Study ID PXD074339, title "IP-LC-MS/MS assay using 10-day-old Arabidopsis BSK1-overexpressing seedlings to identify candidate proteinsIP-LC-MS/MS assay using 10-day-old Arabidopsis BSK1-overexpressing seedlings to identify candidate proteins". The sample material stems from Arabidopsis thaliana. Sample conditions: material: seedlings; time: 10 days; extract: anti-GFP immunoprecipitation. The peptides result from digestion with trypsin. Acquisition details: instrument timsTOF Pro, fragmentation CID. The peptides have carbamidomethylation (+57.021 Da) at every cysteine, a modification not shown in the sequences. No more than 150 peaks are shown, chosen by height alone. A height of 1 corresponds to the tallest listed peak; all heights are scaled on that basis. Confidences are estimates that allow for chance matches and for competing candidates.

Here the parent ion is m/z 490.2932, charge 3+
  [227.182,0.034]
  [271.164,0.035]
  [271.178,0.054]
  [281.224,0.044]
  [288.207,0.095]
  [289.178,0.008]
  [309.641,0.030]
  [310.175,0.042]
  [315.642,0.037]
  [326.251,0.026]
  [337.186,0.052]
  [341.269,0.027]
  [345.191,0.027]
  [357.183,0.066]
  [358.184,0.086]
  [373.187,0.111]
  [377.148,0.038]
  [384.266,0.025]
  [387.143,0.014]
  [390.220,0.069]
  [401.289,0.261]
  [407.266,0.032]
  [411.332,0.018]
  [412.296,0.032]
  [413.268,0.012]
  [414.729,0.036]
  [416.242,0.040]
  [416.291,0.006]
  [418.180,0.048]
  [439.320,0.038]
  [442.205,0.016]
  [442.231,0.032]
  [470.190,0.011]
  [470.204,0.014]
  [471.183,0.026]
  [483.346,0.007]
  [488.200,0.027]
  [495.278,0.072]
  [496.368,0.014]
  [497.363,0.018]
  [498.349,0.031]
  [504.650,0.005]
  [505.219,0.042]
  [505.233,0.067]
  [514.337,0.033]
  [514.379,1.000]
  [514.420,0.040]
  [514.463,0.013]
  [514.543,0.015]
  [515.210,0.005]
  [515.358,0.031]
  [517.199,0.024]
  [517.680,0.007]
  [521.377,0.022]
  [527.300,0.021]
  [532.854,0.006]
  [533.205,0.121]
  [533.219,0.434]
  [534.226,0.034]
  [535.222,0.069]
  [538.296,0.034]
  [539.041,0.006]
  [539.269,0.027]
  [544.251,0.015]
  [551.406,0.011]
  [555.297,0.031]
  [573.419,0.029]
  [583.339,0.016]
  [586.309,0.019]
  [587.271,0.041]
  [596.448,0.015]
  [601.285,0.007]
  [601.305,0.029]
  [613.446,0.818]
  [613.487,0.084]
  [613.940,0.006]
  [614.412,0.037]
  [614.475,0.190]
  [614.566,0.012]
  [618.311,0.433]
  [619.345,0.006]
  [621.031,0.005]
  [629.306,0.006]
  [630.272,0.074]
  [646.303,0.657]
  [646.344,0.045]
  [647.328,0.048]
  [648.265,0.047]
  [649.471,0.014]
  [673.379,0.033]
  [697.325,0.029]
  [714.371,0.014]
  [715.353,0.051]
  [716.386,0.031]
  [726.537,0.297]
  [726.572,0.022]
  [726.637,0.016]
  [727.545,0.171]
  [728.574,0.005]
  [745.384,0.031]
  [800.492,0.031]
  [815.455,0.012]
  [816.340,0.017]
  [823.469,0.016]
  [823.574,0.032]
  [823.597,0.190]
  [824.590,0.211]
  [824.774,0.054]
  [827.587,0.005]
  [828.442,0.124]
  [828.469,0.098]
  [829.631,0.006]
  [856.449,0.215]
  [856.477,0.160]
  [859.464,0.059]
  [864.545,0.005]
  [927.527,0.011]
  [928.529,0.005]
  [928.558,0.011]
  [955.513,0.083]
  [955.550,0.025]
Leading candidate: SRECLPLVLIIR
Probability correct: 0.99
Runners-up: none
Elemental formula: C65H117N19O17S; Precursor error: -1.2 ppm; Cleavages seen: 8 of 11; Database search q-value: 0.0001
Peak identities: 288.207: y2, 401.289: y3, 514.379: y4, 613.446: y5, 726.537: y6, 823.574: y7, 412.296: y7(2+), 373.187: b3, 533.219: b4, 646.303: b5, 856.449: b7, 955.513: b8, 271.178: y2-NH3, 384.266: y3-NH3, 496.368: y4-H2O, 515.210: b4-H2O, 345.191: a3, 618.311: a5, 649.471: PLVLII internal, 534.226: b4 M+1, 727.545: y6 M+1